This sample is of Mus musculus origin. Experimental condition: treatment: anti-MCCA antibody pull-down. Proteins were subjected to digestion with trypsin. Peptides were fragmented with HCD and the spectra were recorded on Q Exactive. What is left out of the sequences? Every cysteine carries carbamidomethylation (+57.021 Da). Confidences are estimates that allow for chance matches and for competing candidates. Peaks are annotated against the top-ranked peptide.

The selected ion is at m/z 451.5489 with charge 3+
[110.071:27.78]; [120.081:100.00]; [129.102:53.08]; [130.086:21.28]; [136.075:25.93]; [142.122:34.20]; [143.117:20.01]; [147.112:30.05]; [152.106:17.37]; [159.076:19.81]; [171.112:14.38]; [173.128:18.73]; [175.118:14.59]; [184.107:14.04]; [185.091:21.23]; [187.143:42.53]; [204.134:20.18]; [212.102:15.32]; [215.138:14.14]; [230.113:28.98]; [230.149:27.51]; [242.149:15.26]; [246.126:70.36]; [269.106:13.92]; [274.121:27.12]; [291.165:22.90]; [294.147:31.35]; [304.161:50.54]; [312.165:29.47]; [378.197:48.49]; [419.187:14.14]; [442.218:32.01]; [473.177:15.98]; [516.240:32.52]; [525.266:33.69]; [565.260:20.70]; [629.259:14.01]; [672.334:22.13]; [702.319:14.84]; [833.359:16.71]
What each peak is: 110.07 is imm(H), 129.10 is y1-H2O, 130.09 is y1-NH3, 136.08 is imm(Y), 147.11 is y1, 187.14 is a2, 215.14 is b2, 230.15 is y2-CH4SO, 294.15 is y2, 565.26 is y5-CH4SO, 629.26 is y5, 702.32 is y6-CH4SO, 833.36 is y7-CH4SO
Proposed peptides:
- LTGAIMHYGN(+0.98)M(+15.99)K (tentative)
Observed mass: 1351.625 Da